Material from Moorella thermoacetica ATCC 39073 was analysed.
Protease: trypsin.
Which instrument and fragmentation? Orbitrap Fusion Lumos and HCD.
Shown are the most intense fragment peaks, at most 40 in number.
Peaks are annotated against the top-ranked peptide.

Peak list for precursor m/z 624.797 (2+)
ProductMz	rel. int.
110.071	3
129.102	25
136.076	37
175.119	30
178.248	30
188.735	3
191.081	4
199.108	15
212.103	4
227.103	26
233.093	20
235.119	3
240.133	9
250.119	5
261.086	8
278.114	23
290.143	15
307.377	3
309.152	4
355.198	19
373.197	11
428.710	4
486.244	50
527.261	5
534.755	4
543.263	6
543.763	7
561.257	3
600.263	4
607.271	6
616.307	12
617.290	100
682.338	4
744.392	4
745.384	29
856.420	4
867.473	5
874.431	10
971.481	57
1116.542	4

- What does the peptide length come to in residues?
  The peptide is 10 residues long.

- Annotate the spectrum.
  175.119 -> y1 | 290.143 -> y2 | 617.290 -> y5 | 309.152 -> y5++ | 745.384 -> y6 | 373.197 -> y6++ | 874.431 -> y7 | 971.481 -> y8 | 486.244 -> y8++ | 543.263 -> y9++ | 278.114 -> b2 | 600.263 -> y5-NH3 | 856.420 -> y7-H2O | 428.710 -> y7-H2O++ | 534.755 -> y9-NH3++ | 261.086 -> b2-NH3 | 250.119 -> a2 | 199.108 -> int(PT) | 212.103 -> int(NP) | 227.103 -> int(PE) | 355.198 -> int(PEK) | 682.338 -> int(PEKPTE) | 136.076 -> immonium Y | 543.763 -> y9++ isotope

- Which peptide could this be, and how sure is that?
  * YNPEKPTEN(+0.98)R (prob. 0.98)

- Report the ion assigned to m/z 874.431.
  The peak at m/z 874.431 is assigned to y7, which represents the last 7 residues (EKPTENR), charge 1+.

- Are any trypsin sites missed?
  Zero missed sites.

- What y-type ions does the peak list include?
  y1, y2, y5, y6, y7, y8 and y9.